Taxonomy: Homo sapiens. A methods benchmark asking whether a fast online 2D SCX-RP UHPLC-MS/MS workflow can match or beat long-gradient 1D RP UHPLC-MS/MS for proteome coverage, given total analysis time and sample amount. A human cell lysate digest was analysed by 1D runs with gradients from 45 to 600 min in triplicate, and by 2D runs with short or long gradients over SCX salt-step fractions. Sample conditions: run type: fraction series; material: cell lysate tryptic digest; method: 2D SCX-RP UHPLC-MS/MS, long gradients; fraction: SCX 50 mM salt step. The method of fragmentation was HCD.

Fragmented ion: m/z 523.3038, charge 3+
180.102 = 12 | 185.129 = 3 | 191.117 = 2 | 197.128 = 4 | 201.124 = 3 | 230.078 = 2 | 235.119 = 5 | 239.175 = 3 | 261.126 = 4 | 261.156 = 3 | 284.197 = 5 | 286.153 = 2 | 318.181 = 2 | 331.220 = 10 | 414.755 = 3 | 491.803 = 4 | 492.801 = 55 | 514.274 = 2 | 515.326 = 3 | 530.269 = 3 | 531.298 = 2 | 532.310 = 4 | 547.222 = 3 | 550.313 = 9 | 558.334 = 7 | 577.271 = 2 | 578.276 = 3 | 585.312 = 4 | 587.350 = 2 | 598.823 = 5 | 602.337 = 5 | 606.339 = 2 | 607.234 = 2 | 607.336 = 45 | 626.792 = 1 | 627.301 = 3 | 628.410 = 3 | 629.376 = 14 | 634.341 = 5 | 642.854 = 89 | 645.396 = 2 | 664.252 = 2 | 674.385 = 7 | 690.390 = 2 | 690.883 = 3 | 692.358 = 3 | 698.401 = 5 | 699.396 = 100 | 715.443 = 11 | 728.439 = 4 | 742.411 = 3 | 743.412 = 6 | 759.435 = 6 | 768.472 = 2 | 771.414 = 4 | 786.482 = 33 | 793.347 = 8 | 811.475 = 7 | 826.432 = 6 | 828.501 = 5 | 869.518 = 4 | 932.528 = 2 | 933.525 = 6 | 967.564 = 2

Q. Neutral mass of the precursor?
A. Result 1566.890 Da; calc: (m/z − 1.00728) × 3.

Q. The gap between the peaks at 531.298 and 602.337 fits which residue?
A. Taking the difference yields 71.039, in agreement with alanine (A), residue mass 71.037.

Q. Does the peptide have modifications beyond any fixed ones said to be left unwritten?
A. No, none.

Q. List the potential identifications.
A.
1. GILANDGVLLAAERR: very strong

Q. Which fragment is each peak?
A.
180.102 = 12 [unassigned] | 185.129 = 3 [LA internal] | 191.117 = 2 [unassigned] | 197.128 = 4 [unassigned] | 201.124 = 3 [unassigned] | 230.078 = 2 [ND internal] | 235.119 = 5 [unassigned] | 239.175 = 3 [unassigned] | 261.126 = 4 [unassigned] | 261.156 = 3 [unassigned] | 284.197 = 5 [b3] | 286.153 = 2 [ER internal] | 318.181 = 2 [unassigned] | 331.220 = 10 [y2] | 414.755 = 3 [y7++] | 491.803 = 4 [unassigned] | 492.801 = 55 [y9++] | 514.274 = 2 [y4-NH3] | 515.326 = 3 [unassigned] | 530.269 = 3 [unassigned] | 531.298 = 2 [y4] | 532.310 = 4 [unassigned] | 547.222 = 3 [unassigned] | 550.313 = 9 [y10++] | 558.334 = 7 [unassigned] | 577.271 = 2 [unassigned] | 578.276 = 3 [unassigned] | 585.312 = 4 [y5-NH3] | 587.350 = 2 [unassigned] | 598.823 = 5 [y11-NH3++] | 602.337 = 5 [y5] | 606.339 = 2 [unassigned] | 607.234 = 2 [unassigned] | 607.336 = 45 [y11++] | 626.792 = 1 [unassigned] | 627.301 = 3 [unassigned] | 628.410 = 3 [unassigned] | 629.376 = 14 [unassigned] | 634.341 = 5 [y12-NH3++] | 642.854 = 89 [y12++] | 645.396 = 2 [unassigned] | 664.252 = 2 [unassigned] | 674.385 = 7 [unassigned] | 690.390 = 2 [y13-H2O++] | 690.883 = 3 [y13-NH3++] | 692.358 = 3 [unassigned] | 698.401 = 5 [y6-NH3] | 699.396 = 100 [y13++] | 715.443 = 11 [unassigned] | 728.439 = 4 [unassigned] | 742.411 = 3 [unassigned] | 743.412 = 6 [unassigned] | 759.435 = 6 [unassigned] | 768.472 = 2 [unassigned] | 771.414 = 4 [unassigned] | 786.482 = 33 [unassigned] | 793.347 = 8 [unassigned] | 811.475 = 7 [y7-NH3] | 826.432 = 6 [unassigned] | 828.501 = 5 [y7] | 869.518 = 4 [unassigned] | 932.528 = 2 [unassigned] | 933.525 = 6 [unassigned] | 967.564 = 2 [y9-NH3]
Further peaks fit a co-eluting peptide: IM[Oxidation]ASLNLLR (2+, m/z 523.81): b2 261.13, y4 515.33, y5 628.41, y6 715.44, y7 786.48